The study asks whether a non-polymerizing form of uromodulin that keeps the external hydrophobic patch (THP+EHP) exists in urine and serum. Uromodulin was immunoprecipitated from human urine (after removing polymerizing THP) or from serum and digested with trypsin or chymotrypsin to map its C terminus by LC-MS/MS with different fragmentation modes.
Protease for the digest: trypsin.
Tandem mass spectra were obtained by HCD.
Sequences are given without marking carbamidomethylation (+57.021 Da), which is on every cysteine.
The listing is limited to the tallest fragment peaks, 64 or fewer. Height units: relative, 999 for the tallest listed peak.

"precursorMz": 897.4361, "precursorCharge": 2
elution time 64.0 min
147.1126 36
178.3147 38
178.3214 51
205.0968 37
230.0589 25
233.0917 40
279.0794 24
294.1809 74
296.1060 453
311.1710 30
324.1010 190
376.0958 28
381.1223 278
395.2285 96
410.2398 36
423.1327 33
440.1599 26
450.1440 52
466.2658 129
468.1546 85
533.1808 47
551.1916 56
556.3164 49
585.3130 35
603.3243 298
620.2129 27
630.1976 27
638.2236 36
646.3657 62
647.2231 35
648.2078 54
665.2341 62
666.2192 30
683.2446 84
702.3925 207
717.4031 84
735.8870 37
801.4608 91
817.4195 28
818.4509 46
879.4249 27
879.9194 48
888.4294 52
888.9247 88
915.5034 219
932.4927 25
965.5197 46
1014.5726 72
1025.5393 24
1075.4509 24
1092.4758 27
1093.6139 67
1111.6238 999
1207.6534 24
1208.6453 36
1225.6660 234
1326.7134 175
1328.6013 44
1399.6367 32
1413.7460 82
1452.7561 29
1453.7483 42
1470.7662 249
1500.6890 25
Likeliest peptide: CYGSTNPVNVVHATFK
Probability: 99%
Other candidates: none
Modifications: only the fixed ones
Chemical formula: C79H120N22O24S
Error: +0.6 ppm
Intensity explained: 86%
Cleavages seen: 15 of 15
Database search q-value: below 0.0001
Precursor neutral mass: 1792.858 Da
Order taken from the database: none
Matched peaks: y1+ 147.1126; y2+ 294.1809; y3+ 395.2285; y4+ 466.2658; y5+ 603.3243; y6+ 702.3925; y7+ 801.4608; y8+ 915.5034; y9+ 1014.5726; y10+ 1111.6238; y10++ 556.3164; y11+ 1225.6660; y12+ 1326.7134; y13+ 1413.7460; y14+ 1470.7662; y14++ 735.8870; y15++ 817.4195; b2+ 324.1010; b3+ 381.1223; b4+ 468.1546; b6+ 683.2446; b10+ 1092.4758; b12+ 1328.6013; b13+ 1399.6367; b14+ 1500.6890; y5-H2O+ 585.3130; y10-H2O+ 1093.6139; y11-H2O+ 1207.6534; y11-NH3+ 1208.6453; y14-H2O+ 1452.7561; y14-NH3+ 1453.7483; b4-H2O+ 450.1440; b5-H2O+ 551.1916; b6-H2O+ 665.2341; b6-NH3+ 666.2192; b10-NH3+ 1075.4509; a2+ 296.1060; a4+ 440.1599; precursor-H2O++ 888.4294; precursor-NH3++ 888.9247; int(NPV) 311.1710; int(PVNV) 410.2398; int(PVNVVH) 646.3657